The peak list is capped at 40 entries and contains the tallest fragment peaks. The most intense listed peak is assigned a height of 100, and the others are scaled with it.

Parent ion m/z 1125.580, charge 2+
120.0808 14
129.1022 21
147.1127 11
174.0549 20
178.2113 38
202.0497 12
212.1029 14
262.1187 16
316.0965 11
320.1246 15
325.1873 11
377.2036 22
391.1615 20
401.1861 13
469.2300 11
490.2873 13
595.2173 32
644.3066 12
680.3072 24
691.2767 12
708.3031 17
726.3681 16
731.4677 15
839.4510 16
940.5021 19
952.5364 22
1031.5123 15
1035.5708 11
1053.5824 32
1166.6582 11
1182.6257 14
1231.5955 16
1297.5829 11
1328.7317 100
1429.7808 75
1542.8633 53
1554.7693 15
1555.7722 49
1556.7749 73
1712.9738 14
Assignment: FNEM[Oxidation]GIITPEEIEKLITEK - almost certain, 99%
Modifications: oxidation on M4
Molecular formula: C100H164N22O34S
Calculated mass: 2249.1501 Da
Intensity explained: 53%
Backbone bonds with an ion: 11 of 18
Neutral mass: 2249.145 Da
Residues whose order the peaks leave open: F1-N2, P9-E13, K14-L15, T17-E18
Peaks accounted for: 1328.7317 y11 | 1429.7808 y12 | 1542.8633 y13 | 595.2173 b5 | 680.3072 a6 | 377.2036 y3 | 129.1022 y1-H2O | 391.1615 b3 | 708.3031 b6 | 262.1187 b2 | 726.3681 PEEIEK internal | 731.4677 y6 | 1712.9738 y15 | 120.0808 immonium F | 490.2873 y4 | 691.2767 b6-NH3 | 644.3066 b6-CH4SO | 469.2300 PEEI internal | 147.1127 y1

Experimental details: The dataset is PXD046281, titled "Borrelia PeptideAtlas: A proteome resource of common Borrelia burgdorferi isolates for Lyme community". Source species: Borreliella burgdorferi. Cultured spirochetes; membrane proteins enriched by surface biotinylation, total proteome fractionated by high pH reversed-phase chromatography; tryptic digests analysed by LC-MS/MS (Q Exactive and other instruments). Experimental condition: run type: fraction series; strain: B31-5A4; extract: total proteome, high pH reversed-phase fractionation; fraction: fraction 5.